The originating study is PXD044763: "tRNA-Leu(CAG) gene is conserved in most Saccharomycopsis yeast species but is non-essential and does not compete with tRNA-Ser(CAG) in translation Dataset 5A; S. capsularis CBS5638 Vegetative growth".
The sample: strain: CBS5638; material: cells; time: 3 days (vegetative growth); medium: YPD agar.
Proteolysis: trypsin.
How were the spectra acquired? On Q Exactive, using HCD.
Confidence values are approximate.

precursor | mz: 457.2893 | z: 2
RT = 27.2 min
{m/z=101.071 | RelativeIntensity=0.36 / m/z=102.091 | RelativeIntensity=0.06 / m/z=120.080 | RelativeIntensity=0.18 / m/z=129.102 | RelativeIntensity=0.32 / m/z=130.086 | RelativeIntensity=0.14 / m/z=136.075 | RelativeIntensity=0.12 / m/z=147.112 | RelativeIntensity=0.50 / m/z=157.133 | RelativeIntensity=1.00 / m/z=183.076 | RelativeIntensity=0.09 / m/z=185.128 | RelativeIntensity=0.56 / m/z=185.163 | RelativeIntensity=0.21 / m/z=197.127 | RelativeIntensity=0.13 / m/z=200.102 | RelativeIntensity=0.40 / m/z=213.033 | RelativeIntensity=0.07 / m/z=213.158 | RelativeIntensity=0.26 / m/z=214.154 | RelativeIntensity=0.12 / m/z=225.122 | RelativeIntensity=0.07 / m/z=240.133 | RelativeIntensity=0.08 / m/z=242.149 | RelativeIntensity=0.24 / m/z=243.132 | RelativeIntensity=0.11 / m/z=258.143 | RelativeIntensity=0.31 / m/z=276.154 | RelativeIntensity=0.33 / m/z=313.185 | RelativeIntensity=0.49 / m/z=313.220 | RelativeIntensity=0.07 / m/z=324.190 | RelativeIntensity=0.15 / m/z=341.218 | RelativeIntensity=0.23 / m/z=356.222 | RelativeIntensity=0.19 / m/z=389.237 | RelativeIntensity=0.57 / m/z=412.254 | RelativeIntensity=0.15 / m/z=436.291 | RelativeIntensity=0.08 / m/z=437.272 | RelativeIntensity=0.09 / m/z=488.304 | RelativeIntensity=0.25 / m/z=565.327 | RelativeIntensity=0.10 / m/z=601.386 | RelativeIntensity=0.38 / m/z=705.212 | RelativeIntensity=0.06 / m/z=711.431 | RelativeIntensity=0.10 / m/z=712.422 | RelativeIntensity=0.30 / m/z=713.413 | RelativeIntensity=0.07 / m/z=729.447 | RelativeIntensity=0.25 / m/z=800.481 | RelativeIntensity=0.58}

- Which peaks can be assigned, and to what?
  y1 +K: 147.11
y2 +E: 276.15
y3 +L: 389.24
y4 +V: 488.30
y5 +L: 601.39
y6 +Q: 729.45
y7 +A: 800.48
b2 +IA: 185.13
b3 +Q: 313.19
y1-H2O: 129.10
y1-NH3: 130.09
y2-H2O: 258.14
y6-H2O: 711.43
y6-NH3: 712.42
y6-H2O^2+: 356.22
a2: 157.13
int(LV-CO): 185.16
int(AQ): 200.10
int(LV): 213.16
int(QL-CO): 214.15
int(LE-H2O): 225.12
int(QL): 242.15
int(LE): 243.13
int(QLV): 341.22
int(AQLV): 412.25
Q immonium: 101.07

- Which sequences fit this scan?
  IAQLVLEK
Certainty: 0.99
Alternatives: none

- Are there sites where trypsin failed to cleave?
  It has none.

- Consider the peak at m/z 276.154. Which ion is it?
  m/z 276.154: y2, the last 2 residues (EK), charge 1+.

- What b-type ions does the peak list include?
  b2 and b3.

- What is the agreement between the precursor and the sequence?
  theoretical_mz=457.2895; error=-0.4 ppm.